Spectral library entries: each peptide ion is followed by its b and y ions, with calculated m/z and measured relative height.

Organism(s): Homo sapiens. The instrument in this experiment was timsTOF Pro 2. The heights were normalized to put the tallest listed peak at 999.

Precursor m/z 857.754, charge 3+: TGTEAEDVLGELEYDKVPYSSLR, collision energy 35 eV
260.124 796 b3
389.167 636 b4
462.267 935 y4
589.246 716 b6
704.273 593 b7
722.383 582 y6
735.385 785 y12^2
803.342 999 b8
828.417 657 y14^2
992.007 630 y17^2
1056.528 438 y18^2

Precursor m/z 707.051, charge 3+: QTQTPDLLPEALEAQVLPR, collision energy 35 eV
272.172 859 y2
385.256 810 y3
459.220 601 b4
484.324 461 y4
612.383 733 y5
668.385 929 y12^2
683.420 999 y6
784.384 601 b7
812.462 552 y7
897.468 908 b8
925.547 356 y8
996.584 670 y9

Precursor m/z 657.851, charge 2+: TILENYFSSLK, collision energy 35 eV
260.197 999 y2
434.261 576 y4
581.329 645 y5
744.393 278 y6
858.436 588 y7
987.478 771 y8
1100.562 942 y9

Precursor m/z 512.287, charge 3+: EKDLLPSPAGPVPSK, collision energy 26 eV
331.198 217 y3
486.256 235 b4
527.319 384 y5
584.340 999 y6
599.340 341 b5
655.377 416 y7
752.430 316 y8
783.425 199 b7
839.462 494 y9

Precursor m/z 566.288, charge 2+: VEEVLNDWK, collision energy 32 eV
229.118 655 b2
333.192 526 y2
358.161 559 b3
448.219 999 y3
457.229 612 b4
562.262 507 y4
675.346 483 y5
774.414 965 y6
903.457 579 y7
1032.500 736 y8